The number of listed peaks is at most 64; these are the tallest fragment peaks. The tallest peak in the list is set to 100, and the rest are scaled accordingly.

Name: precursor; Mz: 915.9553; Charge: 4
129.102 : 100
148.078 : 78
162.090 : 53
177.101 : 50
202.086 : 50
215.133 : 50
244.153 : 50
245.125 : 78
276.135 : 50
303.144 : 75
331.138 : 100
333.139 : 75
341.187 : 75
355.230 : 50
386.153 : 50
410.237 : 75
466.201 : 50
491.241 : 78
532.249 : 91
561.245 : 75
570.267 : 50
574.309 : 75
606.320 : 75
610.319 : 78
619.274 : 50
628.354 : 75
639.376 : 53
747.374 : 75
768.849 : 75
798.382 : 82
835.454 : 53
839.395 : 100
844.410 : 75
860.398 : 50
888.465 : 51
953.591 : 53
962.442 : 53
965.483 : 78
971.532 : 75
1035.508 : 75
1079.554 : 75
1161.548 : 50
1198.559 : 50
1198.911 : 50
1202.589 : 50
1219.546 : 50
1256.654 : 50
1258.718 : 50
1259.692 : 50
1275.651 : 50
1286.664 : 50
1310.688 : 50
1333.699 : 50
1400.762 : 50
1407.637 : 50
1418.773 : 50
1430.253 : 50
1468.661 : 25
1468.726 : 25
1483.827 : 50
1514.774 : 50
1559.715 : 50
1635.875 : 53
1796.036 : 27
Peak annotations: y4(2+) = 244.15, y9 = 1079.55, y13(2+) = 747.37, y25(2+) = 1468.73, b12 = 1407.64
Candidate peptides:
#1 FFETLSVFSSFDEEYILLSMPVC(+57.02)LATFAQIR: 0.50
#2 VIYHPDGPEGQAC(+57.02)EIDFTPPFKRISMTQGLEK: 0.10
#3 other: 0.40
Another sequence also explains some of the peaks.
Observed mass: 3659.792 Da

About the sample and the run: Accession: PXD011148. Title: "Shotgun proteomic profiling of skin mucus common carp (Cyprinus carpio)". Sample origin: Cyprinus carpio. Sample conditions: material: skin mucus; treatment: Ichthyophthirius multifiliis exposure by cohabitation; time: 1 day post-exposure; group: exposed 1 day. Proteolysis: trypsin. Note that the instrument was TripleTOF 5600.